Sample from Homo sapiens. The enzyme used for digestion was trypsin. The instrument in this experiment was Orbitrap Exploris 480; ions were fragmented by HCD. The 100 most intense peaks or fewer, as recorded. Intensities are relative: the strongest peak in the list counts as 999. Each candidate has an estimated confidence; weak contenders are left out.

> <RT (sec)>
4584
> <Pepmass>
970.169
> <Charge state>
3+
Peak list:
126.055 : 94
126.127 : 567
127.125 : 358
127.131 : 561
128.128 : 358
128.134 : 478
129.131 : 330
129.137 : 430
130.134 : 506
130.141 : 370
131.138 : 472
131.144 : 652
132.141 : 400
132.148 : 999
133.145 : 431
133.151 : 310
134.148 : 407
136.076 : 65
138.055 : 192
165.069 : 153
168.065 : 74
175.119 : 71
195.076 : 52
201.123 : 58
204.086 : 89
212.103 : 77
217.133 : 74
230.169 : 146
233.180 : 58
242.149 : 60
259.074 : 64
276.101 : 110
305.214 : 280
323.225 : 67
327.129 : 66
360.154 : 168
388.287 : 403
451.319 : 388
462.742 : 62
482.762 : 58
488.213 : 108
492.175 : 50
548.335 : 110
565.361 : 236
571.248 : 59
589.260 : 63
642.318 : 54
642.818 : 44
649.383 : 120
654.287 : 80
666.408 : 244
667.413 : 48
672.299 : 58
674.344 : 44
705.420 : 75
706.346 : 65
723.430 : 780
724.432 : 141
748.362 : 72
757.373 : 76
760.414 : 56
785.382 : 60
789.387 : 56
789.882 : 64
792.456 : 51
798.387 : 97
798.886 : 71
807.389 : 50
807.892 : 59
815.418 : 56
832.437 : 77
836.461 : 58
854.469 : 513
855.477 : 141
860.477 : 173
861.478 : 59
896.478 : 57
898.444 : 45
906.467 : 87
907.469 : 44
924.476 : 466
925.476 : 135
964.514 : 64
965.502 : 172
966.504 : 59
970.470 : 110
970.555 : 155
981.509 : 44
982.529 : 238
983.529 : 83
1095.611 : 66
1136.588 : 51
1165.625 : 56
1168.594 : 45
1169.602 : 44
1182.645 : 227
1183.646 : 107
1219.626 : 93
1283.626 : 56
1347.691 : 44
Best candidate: M(ox)QTDK(tmtpro)PFDQTTISLQMGTNK(tmtpro)
Conf.: confident
Modifications: oxidation on M1, a TMTpro tag on K5 and a TMTpro tag on K20 | Calculated mass: 2907.4967 Da | Intensity explained: 84% | Backbone bonds with an ion: 15 of 19 | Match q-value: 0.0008 | Protein match: Calponin-3 (CNN3, Q15417) | Location: 193-212 | Protein's organism: Homo sapiens | Observed mass: 2907.485 Da | Stretches of unproven order: M1-Q2, T3-D4, P6-F7
Fragment assignments:
m/z 451.319: y1
m/z 565.361: y2
m/z 666.408: y3
m/z 723.430: y4
m/z 854.469: y5
m/z 982.529: y6
m/z 1095.611: y7
m/z 1182.645: y8
m/z 276.101: b2
m/z 492.175: b4
m/z 924.476: b5
m/z 462.742: b5++
m/z 1168.594: b7
m/z 1283.626: b8
m/z 642.318: b8++
m/z 706.346: b9++
m/z 807.389: b11++
m/z 548.335: y2-NH3
m/z 649.383: y3-NH3
m/z 705.420: y4-H2O
m/z 836.461: y5-H2O
m/z 965.502: y6-NH3
m/z 482.762: y6-H2O++
m/z 1165.625: y8-NH3
m/z 212.103: b2-CH4SO
m/z 259.074: b2-NH3
m/z 860.477: b5-CH4SO
m/z 906.467: b5-H2O
m/z 1219.626: b8-CH4SO
m/z 1347.691: b9-CH4SO
m/z 748.362: b10-NH3++
m/z 798.387: b11-H2O++
m/z 898.444: b13-H2O++
m/z 896.478: a5
m/z 201.123: internal-IS
m/z 242.149: internal-LQ
m/z 360.154: internal-PFD
m/z 488.213: internal-PFDQ
m/z 589.260: internal-PFDQT
m/z 792.456: internal-DK(tmtpro)PF
m/z 305.214: tag ion
m/z 126.127: reporter ion
m/z 127.125: reporter ion
m/z 127.131: reporter ion
m/z 128.128: reporter ion
m/z 128.134: reporter ion
m/z 129.131: reporter ion
m/z 129.137: reporter ion
m/z 130.134: reporter ion
m/z 130.141: reporter ion
m/z 131.138: reporter ion
m/z 131.144: reporter ion
m/z 132.141: reporter ion
m/z 132.148: reporter ion
m/z 133.145: reporter ion
m/z 133.151: reporter ion
m/z 134.148: reporter ion
m/z 642.818: b8++ isotope
m/z 667.413: y3 isotope
m/z 724.432: y4 isotope
m/z 798.886: b11-H2O++ isotope
m/z 807.892: b11++ isotope
m/z 855.477: y5 isotope
m/z 861.478: b5-CH4SO isotope
m/z 907.469: b5-H2O isotope
m/z 925.476: b5 isotope
m/z 966.504: y6-NH3 isotope
m/z 983.529: y6 isotope
m/z 1169.602: b7 isotope
m/z 1183.646: y8 isotope